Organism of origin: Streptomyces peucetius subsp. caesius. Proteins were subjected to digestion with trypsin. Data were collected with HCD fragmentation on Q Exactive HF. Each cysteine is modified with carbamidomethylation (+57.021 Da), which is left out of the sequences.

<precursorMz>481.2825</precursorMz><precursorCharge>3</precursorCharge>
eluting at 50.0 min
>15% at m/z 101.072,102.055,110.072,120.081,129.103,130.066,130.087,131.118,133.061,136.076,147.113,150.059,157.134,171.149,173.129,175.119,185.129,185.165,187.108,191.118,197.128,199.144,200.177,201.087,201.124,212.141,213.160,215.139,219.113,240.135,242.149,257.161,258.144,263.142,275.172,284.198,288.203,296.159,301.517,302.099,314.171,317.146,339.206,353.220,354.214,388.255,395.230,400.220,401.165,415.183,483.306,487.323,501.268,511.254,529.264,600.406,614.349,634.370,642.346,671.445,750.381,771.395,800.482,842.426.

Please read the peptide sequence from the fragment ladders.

The precursor appears at m/z 481.2825 with charge 3+; its neutral mass is 1440.826 Da.

Stepping through the y ions from the C-terminus, beginning from water plus a proton (19.018):
y1 147.113: +128.095 = K
y2 275.172: +128.059 = Q
y3 388.255: +113.083 = L/I
y4 487.323: +99.068 = V
y5 600.406: +113.083 = L/I
y6 671.445: +71.039 = A
y7 800.482: +129.037 = E
Step from the final y ion to the whole peptide (MH+): 641.35 = a gap that this step does not resolve

From a start of one proton (1.007), the b ions read from the N-terminal end:
b? 400.220: +399.213 = a gap that this step does not resolve
b? 529.264: +129.044 = E
b? 642.346: +113.082 = L/I
b? 771.395: +129.049 = E
b? 842.426: +71.031 = A

That gives {399.213}ELEALVLQK; these steps do not settle the rest. Each L may be isoleucine.

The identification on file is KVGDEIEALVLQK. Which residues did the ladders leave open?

Gap 399.213 -> KVGD (399.212)
The whole peptide comes to 1440.819 Da, against 1440.826 measured.

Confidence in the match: almost certain
Fragment assignments:
- 101.072: imm Q
- 102.055: imm E
- 129.103: y1-H2O
- 130.087: y1-NH3
- 147.113: y1
- 200.177: a2
- 257.161: y2-H2O
- 258.144: y2-NH3
- 275.172: y2
- 284.198: internal-ALV
- 296.159: internal-IEA-H2O
- 302.099: internal-GDE
- 314.171: internal-IEA
- 388.255: y3
- 400.220: b4
- 401.165: internal-VGDE
- 415.183: internal-GDEI
- 487.323: y4
- 501.268: a5
- 511.254: b5-H2O
- 529.264: b5
- 600.406: y5
- 614.349: a6
- 642.346: b6
- 671.445: y6
- 771.395: b7
- 800.482: y7
- 842.426: b8